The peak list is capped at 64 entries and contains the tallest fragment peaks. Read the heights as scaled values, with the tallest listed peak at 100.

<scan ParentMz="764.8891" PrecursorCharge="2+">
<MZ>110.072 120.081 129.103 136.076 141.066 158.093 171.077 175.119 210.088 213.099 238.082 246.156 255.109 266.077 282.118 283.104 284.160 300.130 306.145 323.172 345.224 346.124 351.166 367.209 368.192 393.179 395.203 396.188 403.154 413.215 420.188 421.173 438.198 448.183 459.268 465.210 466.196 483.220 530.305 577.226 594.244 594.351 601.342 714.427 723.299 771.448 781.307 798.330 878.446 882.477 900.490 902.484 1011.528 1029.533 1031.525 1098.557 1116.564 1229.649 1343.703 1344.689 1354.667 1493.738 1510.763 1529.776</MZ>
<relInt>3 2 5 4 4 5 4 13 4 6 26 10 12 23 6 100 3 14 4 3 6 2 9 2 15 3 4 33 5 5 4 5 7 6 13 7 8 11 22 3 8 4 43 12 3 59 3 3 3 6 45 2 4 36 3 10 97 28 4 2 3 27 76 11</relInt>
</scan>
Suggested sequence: (cam)-QNLSEEGLAANVAR, probability 0.45
Measured neutral mass: 1527.764 Da
Peak identities:
158.09,a1
175.12,y1
246.16,y2
282.12,b2-H2O
283.10,b2-NH3
300.13,b2
345.22,y3
346.12,int. SEE
395.20,b3-H2O
396.19,b3-NH3
413.22,b3
459.27,y4
483.22,b4-NH3
530.31,y5
601.34,y6
714.43,y7
771.45,y8
798.33,b7-NH3
882.48,y9-H2O
900.49,y9
1011.53,y10-H2O
1029.53,y10
1098.56,y11-H2O
1116.56,y11
1229.65,y12
1343.70,y13
1354.67,b13

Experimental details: Organism: Verticillium dahliae JR2. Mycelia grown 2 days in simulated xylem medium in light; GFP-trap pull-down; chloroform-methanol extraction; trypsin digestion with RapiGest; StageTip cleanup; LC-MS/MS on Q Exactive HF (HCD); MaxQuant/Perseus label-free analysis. Sample details: strain: JR2; material: mycelium; medium: simulated xylem medium; time: 2 days; extract: GFP pull-down eluate. Proteins were cut into peptides with trypsin. Tandem mass spectra were obtained on Q Exactive HF. The software merged each recognised isotope cluster into one peak at charge 1.